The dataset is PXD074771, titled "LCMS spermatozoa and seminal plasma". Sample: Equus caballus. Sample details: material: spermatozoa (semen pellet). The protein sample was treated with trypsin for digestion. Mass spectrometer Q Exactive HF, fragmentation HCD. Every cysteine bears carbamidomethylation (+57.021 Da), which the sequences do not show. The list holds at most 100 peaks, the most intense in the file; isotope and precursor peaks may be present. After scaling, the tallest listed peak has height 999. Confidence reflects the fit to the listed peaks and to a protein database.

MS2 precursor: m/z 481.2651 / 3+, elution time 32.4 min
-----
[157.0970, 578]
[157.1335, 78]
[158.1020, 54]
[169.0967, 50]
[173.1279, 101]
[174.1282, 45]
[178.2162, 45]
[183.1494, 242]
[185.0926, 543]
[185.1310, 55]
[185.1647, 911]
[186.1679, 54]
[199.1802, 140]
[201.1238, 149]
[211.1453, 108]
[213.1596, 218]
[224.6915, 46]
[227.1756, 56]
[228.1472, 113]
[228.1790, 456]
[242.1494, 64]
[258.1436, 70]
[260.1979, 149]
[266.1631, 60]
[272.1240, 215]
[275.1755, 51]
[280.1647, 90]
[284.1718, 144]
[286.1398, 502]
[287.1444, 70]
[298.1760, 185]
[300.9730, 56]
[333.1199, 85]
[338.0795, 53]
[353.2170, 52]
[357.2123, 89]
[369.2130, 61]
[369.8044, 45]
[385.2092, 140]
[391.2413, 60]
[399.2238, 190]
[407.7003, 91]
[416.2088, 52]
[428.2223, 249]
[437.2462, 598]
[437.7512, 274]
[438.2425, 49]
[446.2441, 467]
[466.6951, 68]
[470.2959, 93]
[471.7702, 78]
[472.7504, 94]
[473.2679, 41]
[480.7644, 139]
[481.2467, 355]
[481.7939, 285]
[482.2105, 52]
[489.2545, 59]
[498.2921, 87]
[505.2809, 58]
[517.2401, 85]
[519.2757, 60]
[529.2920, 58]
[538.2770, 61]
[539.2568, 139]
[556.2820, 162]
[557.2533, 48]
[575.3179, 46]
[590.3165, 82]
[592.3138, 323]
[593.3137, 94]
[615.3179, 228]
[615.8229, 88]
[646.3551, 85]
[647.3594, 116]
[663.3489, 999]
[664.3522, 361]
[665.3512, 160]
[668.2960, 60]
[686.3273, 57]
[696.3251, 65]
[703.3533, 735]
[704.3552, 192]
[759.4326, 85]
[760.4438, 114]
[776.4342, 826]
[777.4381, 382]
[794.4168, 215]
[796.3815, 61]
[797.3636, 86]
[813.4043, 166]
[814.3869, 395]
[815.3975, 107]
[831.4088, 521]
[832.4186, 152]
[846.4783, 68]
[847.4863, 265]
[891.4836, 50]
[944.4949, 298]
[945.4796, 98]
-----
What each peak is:
* 185.1647 = a2
* 186.1679 = a2 isotope
* 213.1596 = b2
* 266.1631 = y2-H2O
* 272.1240 = internal VGD
* 284.1718 = y2
* 286.1398 = internal GDL
* 287.1444 = internal GDL isotope
* 357.2123 = a4
* 385.2092 = b4
* 399.2238 = internal GDLL
* 407.7003 = y7-NH3 2+
* 416.2088 = y7 2+
* 428.2223 = y4
* 470.2959 = a5
* 472.7504 = y8 2+
* 498.2921 = b5
* 529.2920 = y9 2+
* 538.2770 = y5-H2O
* 539.2568 = y5-NH3
* 556.2820 = y5
* 615.3179 = y11 2+
* 615.8229 = y11 2+ isotope
* 686.3273 = y6-NH3
* 703.3533 = y6
* 704.3552 = y6 isotope
* 813.4043 = y7-H2O
* 814.3869 = y7-NH3
* 815.3975 = y7-NH3 isotope
* 831.4088 = y7
* 832.4186 = y7 isotope
* 944.4949 = y8
Likeliest peptide: IVGDLLQFQGSHK (99%)
Formula: C65H104N18O19
Calculated monoisotopic mass: 1440.7725 Da
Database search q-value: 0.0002
Protein's organism: Equus caballus
Neutral mass: 1440.773 Da
Order not fixed by the main ion series: I1-V2, G3-D4, G10-S11, H12-K13